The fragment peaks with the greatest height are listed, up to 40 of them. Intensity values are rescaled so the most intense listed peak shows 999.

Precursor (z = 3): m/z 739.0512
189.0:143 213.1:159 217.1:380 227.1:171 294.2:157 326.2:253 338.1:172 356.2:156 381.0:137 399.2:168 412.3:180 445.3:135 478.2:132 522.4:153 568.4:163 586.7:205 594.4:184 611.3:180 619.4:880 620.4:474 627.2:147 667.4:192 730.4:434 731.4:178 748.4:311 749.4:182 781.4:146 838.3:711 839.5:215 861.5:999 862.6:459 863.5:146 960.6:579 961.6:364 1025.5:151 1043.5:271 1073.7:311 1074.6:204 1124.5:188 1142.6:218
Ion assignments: 294.2 y2 | 522.4 y4 | 619.4 y5 | 748.4 y6 | 861.5 y7 | 960.6 y8 | 1073.7 y9 | 586.7 y10++ | 217.1 b2 | 1043.5 b10 | 1142.6 b11 | 730.4 y6-H2O | 399.2 b4-H2O | 1025.5 b10-H2O | 1124.5 b11-H2O | 838.3 b16-H2O++ | 189.0 a2 | 620.4 y5 isotope | 749.4 y6 isotope | 862.6 y7 isotope | 1074.6 y9 isotope
Candidate peptides: {"SELSLDDGPEVLVLEPEVFK": "90%"}
Modifications: none
Error: +0.5 ppm
Precursor neutral mass: 2214.132 Da
Order taken from the database: S1-E2, L3-E10, E17-V18, F19-K20

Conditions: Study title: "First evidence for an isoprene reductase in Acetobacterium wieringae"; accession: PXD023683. Recorded for this sample: organism: enrichment culture (Acetobacterium wieringae and Comamonas sp.); material: cells; medium: H2/bicarbonate minimal medium; treatment: no isoprene; time: 10 days. The protease used was trypsin. Acquired on Orbitrap Fusion Lumos with HCD. Fragment tolerance: 0.5 m/z.